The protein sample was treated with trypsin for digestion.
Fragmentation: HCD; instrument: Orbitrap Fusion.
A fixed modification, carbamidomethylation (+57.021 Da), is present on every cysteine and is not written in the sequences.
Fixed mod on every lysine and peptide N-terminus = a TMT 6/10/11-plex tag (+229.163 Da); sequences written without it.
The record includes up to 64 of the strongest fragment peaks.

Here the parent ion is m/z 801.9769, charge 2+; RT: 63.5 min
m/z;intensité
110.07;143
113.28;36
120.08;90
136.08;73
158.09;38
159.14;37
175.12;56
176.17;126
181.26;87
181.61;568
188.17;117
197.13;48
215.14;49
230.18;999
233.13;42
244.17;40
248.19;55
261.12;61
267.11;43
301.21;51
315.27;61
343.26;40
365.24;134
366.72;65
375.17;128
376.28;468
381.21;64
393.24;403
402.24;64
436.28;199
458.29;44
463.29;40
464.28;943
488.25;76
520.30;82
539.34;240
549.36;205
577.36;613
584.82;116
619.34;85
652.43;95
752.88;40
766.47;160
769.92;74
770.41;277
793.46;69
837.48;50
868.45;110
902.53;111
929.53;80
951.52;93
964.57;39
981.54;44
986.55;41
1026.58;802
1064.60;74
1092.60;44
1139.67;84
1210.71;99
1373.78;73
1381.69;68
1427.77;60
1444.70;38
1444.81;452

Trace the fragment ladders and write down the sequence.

The 2+ precursor ion, m/z 801.9769, has neutral mass 1601.939 Da.

y ions read from the C-terminal end; the starting point is water plus a proton (19.018):
y1 376.28: +357.26 = K(+229.16)
y2 539.34: +163.06 = Y
y3 652.43: +113.09 = L/I
y4 766.47: +114.04 = N
y5 929.53: +163.06 = Y
y6 1026.58: +97.05 = P
y7 1139.67: +113.09 = L/I
y8 1210.71: +71.04 = A
From the final y ion to the whole peptide (MH+): 392.24 = Y with the terminal +229.16

b ions read from the N-terminal end; the starting point is a proton (1.007):
b1 393.24: +392.23 = Y with the terminal +229.16
b2 464.28: +71.04 = A
b3 577.36: +113.08 = L/I
b5 837.48: +260.12 = possibly L/I + M(+15.99), or P + Y
b6 951.52: +114.04 = N
b7 1064.60: +113.08 = L/I
From the last b ion to the whole peptide (MH+ - H2O): 520.34 = possibly K(+229.16) + Y

So the match is YALPYNLYK, and its mass works out to 1601.922 Da. Telling L from I takes more than these masses.

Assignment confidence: 99%
Identified fragments: [(136.08, "Imm-Y"), (233.13, "PY-CO internal"), (261.12, "PY internal"), (365.24, "a1"), (375.17, "PYN internal"), (376.28, "y1"), (393.24, "b1"), (436.28, "a2"), (464.28, "b2"), (488.25, "LPYN internal"), (539.34, "y2"), (549.36, "a3"), (577.36, "b3"), (652.43, "y3"), (766.47, "y4"), (793.46, "p-NH3^2+"), (837.48, "b5"), (929.53, "y5"), (951.52, "b6"), (1026.58, "y6"), (1064.60, "b7"), (1139.67, "y7"), (1210.71, "y8")]